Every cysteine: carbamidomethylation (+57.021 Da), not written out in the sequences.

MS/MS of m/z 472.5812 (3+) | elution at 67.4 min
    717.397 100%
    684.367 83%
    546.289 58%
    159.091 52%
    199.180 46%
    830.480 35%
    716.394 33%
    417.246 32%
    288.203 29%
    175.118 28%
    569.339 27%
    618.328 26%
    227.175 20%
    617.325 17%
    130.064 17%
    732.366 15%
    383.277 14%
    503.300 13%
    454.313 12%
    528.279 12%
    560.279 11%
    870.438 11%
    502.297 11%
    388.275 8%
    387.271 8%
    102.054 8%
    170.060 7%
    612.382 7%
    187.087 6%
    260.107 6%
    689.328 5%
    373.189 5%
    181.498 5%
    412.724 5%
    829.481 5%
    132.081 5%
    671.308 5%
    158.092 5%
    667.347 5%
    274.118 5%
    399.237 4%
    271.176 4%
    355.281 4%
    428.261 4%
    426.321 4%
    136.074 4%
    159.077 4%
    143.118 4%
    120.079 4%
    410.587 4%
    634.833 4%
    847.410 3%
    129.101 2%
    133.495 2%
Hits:
#1 RLLADDWEELR (prob. 0.99)
Formula: C62H98N18O20 | Theoretical neutral mass: 1414.7205 Da | Precursor mass error: +0.9 ppm | Share of listed intensity explained: 47% | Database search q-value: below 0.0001 | Protein: Ubiquitin, putative (TGME49_248460, A0A125YL83) | Protein positions: 156-166 | Species: Toxoplasma gondii | Stretches of unproven order: R1-L3
Assignments:
  102.05 Imm-E
  158.09 y1-17
  159.09 Imm-W
  175.12 y1
  271.18 y2-17
  288.20 y2
  355.28 a3
  383.28 b3
  399.24 y3-18
  417.25 y3
  426.32 a4
  454.31 b4
  528.28 y4-18
  546.29 y4
  569.34 b5
  684.37 b6
  732.37 y5
  870.44 b7
Probably mixed in: ILVDDLVR, charge 2, m/z 471.78; its peaks: b2 227.18, y3 387.27, y4 502.30, y5 617.33, y6 716.39, y7 829.48

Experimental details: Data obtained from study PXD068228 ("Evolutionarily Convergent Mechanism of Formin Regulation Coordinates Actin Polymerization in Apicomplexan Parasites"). The sample is from Toxoplasma gondii ME49. Sample conditions: strain: ME49; extract: in-gel tryptic digest. Proteins were subjected to digestion with trypsin. Source instrument: Orbitrap Eclipse.